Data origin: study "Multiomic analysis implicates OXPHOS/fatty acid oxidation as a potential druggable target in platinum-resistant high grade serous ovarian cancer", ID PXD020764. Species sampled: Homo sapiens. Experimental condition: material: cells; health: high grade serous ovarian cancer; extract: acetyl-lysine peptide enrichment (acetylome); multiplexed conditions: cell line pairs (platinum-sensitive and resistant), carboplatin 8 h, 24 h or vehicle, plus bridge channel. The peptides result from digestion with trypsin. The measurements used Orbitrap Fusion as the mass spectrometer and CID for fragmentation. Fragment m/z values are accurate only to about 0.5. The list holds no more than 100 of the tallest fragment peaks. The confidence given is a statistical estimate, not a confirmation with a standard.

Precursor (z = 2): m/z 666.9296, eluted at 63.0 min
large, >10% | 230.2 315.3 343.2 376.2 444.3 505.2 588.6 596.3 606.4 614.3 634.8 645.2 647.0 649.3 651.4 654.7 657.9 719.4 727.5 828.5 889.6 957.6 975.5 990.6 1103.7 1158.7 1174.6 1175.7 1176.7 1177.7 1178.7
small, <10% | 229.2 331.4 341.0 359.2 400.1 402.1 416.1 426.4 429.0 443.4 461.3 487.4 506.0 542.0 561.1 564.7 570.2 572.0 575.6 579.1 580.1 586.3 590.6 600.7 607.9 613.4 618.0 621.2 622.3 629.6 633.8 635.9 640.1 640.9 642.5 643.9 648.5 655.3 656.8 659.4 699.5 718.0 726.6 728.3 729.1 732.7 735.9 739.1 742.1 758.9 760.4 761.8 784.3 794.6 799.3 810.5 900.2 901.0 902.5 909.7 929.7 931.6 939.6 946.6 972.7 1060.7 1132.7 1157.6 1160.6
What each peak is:
* 376.2 = y1
* 505.2 = y2
* 606.4 = y3
* 719.4 = y4
* 889.6 = y5
* 990.6 = y6
* 343.2 = b1
* 444.3 = b2
* 614.3 = b3
* 727.5 = b4
* 828.5 = b5
* 957.6 = b6
* 359.2 = y1-NH3
* 426.4 = b2-H2O
* 596.3 = b3-H2O
* 810.5 = b5-H2O
* 939.6 = b6-H2O
* 315.3 = a1
* 586.3 = a3
* 657.9 = parent-H2O^2+
* 506.0 = y2 iso1
* 728.3 = b4 iso1
First choice: (tmt)-LTK(ac)LTEK(tmt)
How sure: 99%
Chemical formula: C55[13C]8H111N11[15N]2O17; Calculated monoisotopic mass: 1331.8430 Da; Intensity explained: 53%; Backbone bonds with an ion: 6 of 6; Organism: Homo sapiens; Precursor neutral mass: 1331.845 Da